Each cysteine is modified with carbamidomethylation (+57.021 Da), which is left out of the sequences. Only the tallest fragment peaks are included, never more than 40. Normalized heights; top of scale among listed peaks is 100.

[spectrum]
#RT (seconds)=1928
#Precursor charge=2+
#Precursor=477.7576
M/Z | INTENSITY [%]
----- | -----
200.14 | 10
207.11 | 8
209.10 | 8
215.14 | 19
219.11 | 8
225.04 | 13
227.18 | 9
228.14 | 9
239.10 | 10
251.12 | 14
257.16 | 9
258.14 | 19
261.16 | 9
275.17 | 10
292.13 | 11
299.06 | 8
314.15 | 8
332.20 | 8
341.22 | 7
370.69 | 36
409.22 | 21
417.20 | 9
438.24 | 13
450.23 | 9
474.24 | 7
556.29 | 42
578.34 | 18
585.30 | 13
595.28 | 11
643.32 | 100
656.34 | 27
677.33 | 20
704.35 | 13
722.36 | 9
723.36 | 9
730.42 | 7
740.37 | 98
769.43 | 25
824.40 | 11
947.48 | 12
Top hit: LTPSFFSR
Conf.: high
Monoisotopic mass: 953.4971 Da
Explained intensity: 47%
Cleavages seen: 4 of 7
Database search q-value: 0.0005
Protein match: Pancreatic triacylglycerol lipase-like (LOC113523029, A0A6J1X9B6)
Observed mass: 953.501 Da
Residues the ladder does not order: L1-T2, F6-R8
Peak labels: 215.14 (b2), 370.69 (y6++), 409.22 (y3), 556.29 (y4), 643.32 (y5), 722.36 (y6-H2O), 740.37 (y6), 824.40 (y7-NH3)

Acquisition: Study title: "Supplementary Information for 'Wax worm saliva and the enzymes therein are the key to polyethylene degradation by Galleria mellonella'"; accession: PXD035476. The sample was obtained from Galleria mellonella. Recorded for this sample: material: saliva; time: larva; medium: beeswax. Enzymatic digestion was performed using trypsin. The experiment used Q Exactive HF as its mass spectrometer.